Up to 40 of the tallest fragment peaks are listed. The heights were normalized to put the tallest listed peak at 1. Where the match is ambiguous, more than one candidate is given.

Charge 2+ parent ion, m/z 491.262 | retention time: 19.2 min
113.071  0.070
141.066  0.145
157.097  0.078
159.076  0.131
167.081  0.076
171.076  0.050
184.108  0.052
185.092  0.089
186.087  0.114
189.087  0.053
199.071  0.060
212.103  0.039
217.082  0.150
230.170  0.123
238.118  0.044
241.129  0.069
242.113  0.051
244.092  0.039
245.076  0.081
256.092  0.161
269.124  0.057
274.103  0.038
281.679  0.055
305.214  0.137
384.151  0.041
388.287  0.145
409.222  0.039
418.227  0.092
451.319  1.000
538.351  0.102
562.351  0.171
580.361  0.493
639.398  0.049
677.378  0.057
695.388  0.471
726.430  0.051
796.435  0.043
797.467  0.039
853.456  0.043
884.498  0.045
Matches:
  GAGTDEK[+304.2071] 0.99
Calculated mass: 980.5099 Da | Bonds covered: 5 of 6 | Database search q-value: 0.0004 | Neutral mass: 980.509 Da | Order not fixed by the main ion series: G1-A2
Peak annotations:
141.066	internal GT-H2O
159.076	internal GT
186.087	b3
189.087	internal TD-CO
199.071	internal TD-H2O
217.082	internal TD
245.076	internal DE
256.092	internal GTD-H2O
269.124	b4-H2O
274.103	internal GTD
305.214	cleaved tag
384.151	b5-H2O
418.227	y5-H2O++
451.319	y1
562.351	y2-H2O
580.361	y2
677.378	y3-H2O
695.388	y3
796.435	y4
853.456	y5

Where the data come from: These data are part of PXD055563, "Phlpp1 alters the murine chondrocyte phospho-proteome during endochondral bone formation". Origin (species): Mus musculus. Conditions of this sample: material: chondrocytes; extract: total protein (unenriched); fraction: 05. Digestion was done with trypsin. Instrument: Orbitrap Fusion Lumos.